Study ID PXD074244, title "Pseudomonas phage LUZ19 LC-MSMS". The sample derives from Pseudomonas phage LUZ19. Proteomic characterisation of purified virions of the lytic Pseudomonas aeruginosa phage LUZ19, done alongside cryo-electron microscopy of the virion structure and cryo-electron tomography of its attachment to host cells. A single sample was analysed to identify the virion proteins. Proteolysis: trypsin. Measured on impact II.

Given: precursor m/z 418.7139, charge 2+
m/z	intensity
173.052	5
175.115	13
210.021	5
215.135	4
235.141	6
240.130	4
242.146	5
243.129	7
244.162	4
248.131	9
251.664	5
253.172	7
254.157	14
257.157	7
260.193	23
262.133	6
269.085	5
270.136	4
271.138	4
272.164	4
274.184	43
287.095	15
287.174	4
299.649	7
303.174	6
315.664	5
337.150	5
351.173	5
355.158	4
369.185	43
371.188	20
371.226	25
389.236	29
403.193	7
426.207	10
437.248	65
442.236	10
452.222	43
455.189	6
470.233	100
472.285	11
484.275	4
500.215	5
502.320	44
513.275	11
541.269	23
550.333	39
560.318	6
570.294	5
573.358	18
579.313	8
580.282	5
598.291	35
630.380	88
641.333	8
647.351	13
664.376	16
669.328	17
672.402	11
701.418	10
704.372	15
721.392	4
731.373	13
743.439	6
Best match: N(deam)GNLYVR, secure, 99%
Calculated monoisotopic mass: 835.4188 Da; Precursor error: -6.7 ppm; Matched intensity: 24%; Bond coverage: 6 of 6; Organism: Pseudomonas phage; Precursor neutral mass: 835.413 Da; Order not fixed by the main ion series: none
Interpreted peaks: {"y1": 175.115, "y2": 274.184, "y3": 437.248, "y4": 550.333, "y5": 664.376, "y6": 721.392, "b2": 173.052, "b3": 287.095, "y2-17": 257.157, "y5-17": 647.351, "y6-17": 704.372, "b3-18": 269.085}